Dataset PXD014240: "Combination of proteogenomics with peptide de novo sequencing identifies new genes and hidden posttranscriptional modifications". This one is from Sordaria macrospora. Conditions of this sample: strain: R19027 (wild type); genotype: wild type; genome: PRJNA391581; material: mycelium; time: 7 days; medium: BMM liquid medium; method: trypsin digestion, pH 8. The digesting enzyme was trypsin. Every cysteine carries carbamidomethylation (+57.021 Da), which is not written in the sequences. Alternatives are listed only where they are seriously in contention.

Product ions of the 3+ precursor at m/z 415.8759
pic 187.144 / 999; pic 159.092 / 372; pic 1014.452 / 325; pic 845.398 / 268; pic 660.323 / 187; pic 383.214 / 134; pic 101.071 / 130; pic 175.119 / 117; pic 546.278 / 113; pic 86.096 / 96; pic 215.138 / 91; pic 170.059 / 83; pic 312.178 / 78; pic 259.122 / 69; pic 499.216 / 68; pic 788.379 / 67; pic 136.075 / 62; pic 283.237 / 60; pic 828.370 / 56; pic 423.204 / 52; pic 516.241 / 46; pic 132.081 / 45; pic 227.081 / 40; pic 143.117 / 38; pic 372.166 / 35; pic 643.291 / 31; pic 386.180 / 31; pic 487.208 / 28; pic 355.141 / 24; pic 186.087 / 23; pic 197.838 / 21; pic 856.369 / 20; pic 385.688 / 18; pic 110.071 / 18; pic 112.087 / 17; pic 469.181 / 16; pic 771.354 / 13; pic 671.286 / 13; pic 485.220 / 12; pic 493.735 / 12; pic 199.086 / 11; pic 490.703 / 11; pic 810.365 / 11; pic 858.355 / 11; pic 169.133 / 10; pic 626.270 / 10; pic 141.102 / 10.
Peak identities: 175.119 (y1 +R) | 312.178 (y2 +H) | 383.214 (y3 +A) | 546.278 (y4 +Y) | 660.323 (y5 +N) | 788.379 (y6 +Q) | 845.398 (y7 +G) | 423.204 (y7^2) | 516.241 (y8^2 +W) | 215.138 (b2 +TI) | 643.291 (y5-NH3) | 771.354 (y6-NH3) | 386.180 (y6-NH3^2) | 828.370 (y7-NH3) | 1014.452 (y8-NH3) | 187.144 (a2) | 186.087 (int GQ) | 372.166 (int WGQ) | 86.096 (imm. L/I) | 101.071 (imm. Q) | 110.071 (imm. H) | 112.087 (imm. R-NH3) | 136.075 (imm. Y) | 159.092 (imm. W)
Sequences that fit:
* TIWGQNYAHR (0.99)
Error: +0.7 ppm
Organism: Sordaria macrospora
Measured neutral mass: 1244.606 Da
Order not fixed by the main ion series: T1-I2